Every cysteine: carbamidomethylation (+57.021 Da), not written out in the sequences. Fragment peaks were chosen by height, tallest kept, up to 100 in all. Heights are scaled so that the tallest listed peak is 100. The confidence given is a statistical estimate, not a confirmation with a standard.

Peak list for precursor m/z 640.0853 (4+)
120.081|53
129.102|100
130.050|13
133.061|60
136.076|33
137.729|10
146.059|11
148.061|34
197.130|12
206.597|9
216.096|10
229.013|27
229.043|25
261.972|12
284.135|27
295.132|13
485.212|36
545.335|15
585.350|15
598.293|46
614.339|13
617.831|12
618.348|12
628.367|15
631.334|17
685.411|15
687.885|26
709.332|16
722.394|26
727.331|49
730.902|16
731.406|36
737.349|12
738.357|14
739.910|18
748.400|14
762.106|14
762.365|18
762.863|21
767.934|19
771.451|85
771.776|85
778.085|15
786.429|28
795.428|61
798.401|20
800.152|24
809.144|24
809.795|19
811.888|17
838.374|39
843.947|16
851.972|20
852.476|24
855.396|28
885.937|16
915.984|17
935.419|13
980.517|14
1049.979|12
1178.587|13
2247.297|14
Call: KTTTLTTTQRELSQLQELSNHQ (high)
Precursor mass error: -0.9 ppm
Bond coverage: 10 of 21
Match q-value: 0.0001
Protein: Kinesin heavy chain isoform 5C (KIF5C, O60282)
Position in protein: 522-543
Measured neutral mass: 2556.312 Da
Assigned peaks:
ion	m/z
y1-NH3	130.050
y2	284.135
y4	485.212
b5	545.335
y5	598.293
b6-H2O	628.367
b11²⁺	631.334
b12²⁺	687.885
y6-H2O	709.332
b13-H2O²⁺	722.394
y6	727.331
b13²⁺	731.406
b14-H2O²⁺	786.429
b14²⁺	795.428
y7-NH3	838.374
b15²⁺	851.972
b15²⁺ iso1	852.476
y7	855.396
b16²⁺	915.984
b17²⁺	980.517

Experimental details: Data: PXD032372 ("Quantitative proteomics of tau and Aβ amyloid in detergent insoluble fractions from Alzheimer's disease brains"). Species sampled: Homo sapiens. Conditions of this sample: material: frontal cortex; clinical group: Alzheimer's disease. The enzyme used for digestion was Lys-N. MS/MS on Orbitrap Eclipse, fragmentation by HCD.